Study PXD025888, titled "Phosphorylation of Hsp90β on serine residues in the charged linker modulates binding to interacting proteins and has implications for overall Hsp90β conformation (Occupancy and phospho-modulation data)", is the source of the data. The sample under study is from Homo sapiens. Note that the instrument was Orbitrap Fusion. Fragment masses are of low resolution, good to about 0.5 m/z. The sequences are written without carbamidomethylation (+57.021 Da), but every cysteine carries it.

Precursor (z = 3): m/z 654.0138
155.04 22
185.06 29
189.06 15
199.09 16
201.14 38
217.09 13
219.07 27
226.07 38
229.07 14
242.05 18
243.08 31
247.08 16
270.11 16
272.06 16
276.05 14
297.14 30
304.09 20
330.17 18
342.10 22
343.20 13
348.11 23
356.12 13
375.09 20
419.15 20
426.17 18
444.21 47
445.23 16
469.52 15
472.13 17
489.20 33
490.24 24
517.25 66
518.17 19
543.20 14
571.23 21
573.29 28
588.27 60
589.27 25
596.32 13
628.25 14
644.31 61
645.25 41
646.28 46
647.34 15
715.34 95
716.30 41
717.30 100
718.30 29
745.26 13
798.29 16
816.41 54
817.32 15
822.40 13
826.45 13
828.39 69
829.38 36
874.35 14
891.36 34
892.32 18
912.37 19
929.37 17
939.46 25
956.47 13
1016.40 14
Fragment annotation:
y7	715.34
y8	828.39
y6	644.31
b5	588.27
y4	444.21
y7 isotope	716.30
y2	226.07
y8 isotope	829.38
b8	891.36
b4	489.20
y3	297.14
y5	573.29
a2	219.07
y9-NH3	939.46
b5 isotope	589.27
y1	155.04
b5-NH3	571.23
b3	375.09
y4-H2O	426.17
b8 isotope	892.32
b4-NH3	472.13
y4 isotope	445.23
b2	247.08
b8-NH3	874.35
b2-H2O	229.07
y9	956.47
Interpretation: FVQNVTSDLQLAAEFAAK[+8.0142], probability 0.99
Mods: a heavy SILAC label on K18; Chemical formula: C82[13C]6H138N20[15N]2O28; Error: +0.1 ppm; Matched intensity: 48%; Bonds covered: 14 of 17; From protein: Forkhead box protein K1 (FOXK1, P85037); Residues: 268-285; Observed mass: 1959.020 Da